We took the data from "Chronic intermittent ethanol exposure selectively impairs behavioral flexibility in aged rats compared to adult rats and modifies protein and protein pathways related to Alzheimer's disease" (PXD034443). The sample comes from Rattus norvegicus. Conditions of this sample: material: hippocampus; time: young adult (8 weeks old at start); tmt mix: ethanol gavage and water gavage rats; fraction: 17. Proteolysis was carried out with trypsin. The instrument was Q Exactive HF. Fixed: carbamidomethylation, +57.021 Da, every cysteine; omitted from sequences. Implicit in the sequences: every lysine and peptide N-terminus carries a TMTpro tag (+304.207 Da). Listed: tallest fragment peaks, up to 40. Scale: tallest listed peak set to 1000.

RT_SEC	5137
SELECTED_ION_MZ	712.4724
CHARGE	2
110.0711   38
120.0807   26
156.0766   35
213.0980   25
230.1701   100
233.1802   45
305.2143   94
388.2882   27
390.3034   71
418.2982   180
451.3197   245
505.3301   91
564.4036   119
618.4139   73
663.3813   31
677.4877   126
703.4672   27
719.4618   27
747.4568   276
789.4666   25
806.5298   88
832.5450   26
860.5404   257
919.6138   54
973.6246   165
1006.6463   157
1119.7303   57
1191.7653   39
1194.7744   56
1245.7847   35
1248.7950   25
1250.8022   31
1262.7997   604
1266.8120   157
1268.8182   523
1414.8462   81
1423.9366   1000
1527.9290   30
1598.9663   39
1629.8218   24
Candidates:
#1 LSLELLK | fairly confident
#2 LSLELIK | doubtful
#3 LSIEILK | doubtful
The I/L forms fit the peaks equally well.
Mods: only the fixed ones
Chemical formula: C54[13C]14H120N10[15N]4O17
Calculated monoisotopic mass: 1422.9307 Da
Precursor error: -0.3 ppm
Bond coverage: 6 of 6
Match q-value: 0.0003
Measured neutral mass: 1422.930 Da
Explained peaks, taking the likeliest candidate: y_1 (451.3197), y_2 (564.4036), y_3 (677.4877), y_4 (806.5298), y_5 (919.6138), y_6 (1006.6463), b_1 (418.2982), b_2 (505.3301), b_3 (618.4139), b_4 (747.4568), b_5 (860.5404), b_6 (973.6246), a_1 (390.3034), a_4 (719.4618), a_5 (832.5450), precursor-H2O^2 (703.4672), precursor (1423.9366), cleaved tag (305.2143)